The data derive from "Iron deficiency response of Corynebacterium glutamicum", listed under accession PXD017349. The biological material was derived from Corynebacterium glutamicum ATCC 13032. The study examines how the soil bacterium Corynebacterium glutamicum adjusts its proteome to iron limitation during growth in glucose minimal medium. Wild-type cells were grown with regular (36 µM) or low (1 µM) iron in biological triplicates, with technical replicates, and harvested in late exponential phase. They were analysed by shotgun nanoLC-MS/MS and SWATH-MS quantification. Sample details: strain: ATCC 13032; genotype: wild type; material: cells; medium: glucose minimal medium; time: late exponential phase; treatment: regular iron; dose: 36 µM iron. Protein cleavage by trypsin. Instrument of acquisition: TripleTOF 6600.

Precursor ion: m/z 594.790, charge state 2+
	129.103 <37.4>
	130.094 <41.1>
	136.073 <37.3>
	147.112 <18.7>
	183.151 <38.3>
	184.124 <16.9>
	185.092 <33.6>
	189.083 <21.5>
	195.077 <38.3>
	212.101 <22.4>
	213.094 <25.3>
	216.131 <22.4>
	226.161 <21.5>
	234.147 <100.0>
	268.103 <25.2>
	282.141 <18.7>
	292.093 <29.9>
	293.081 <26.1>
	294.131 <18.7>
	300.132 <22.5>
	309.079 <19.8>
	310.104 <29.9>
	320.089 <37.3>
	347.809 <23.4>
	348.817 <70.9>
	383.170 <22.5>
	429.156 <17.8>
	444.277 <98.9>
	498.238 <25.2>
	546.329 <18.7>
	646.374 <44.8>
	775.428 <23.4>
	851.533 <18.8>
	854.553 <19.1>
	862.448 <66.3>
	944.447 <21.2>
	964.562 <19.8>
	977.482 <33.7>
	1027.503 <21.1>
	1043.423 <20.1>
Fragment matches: y1 at 147.112; y2 at 234.147; y4 at 444.277; y6 at 646.374; y7 at 775.428; y8 at 862.448; y9 at 977.482; b2 at 212.101; y1-H2O at 129.103; y2-H2O at 216.131; b2-NH3 at 195.077; b3-NH3 at 310.104
Rank 1: NPDSETTPISK
Confidence in the match: 99%
Bond coverage: 7 of 10; Protein's organism: Corynebacterium glutamicum; Order not shown by the fragments: N1-P2, P8-I9